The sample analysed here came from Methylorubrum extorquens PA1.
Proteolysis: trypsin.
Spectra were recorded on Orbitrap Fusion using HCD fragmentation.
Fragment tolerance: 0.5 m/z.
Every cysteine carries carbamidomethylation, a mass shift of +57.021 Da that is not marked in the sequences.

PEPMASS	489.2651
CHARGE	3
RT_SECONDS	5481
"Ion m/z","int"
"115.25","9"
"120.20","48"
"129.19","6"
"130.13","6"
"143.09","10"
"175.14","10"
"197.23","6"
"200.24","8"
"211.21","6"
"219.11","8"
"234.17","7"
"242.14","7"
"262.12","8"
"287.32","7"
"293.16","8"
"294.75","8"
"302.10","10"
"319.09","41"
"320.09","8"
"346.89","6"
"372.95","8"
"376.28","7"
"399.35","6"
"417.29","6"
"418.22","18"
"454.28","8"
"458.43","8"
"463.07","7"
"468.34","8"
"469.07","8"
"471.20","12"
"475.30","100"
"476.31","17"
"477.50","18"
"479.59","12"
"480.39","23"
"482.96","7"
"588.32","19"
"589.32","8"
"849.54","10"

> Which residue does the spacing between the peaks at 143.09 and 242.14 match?
Gap: 99.05 | Match: valine (V) | Residue mass: 99.07

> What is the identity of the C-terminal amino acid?
R, that is, arginine.

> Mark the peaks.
[(120.20, "Imm-F"), (143.09, "b2"), (175.14, "y1"), (242.14, "b3"), (262.12, "y2"), (294.75, "y6^2+"), (302.10, "y3-NH3"), (319.09, "y3"), (418.22, "y4"), (475.30, "y5"), (476.31, "y5 iso1"), (588.32, "y6"), (849.54, "y9")]

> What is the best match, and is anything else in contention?
AAVIDFGGFLGVGSR
Probability: 99%
Not ruled out: nothing close

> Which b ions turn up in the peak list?
b2 and b3.

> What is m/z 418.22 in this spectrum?
m/z 418.22 is due to y4, that is, the last 4 residues (VGSR), charge 1+.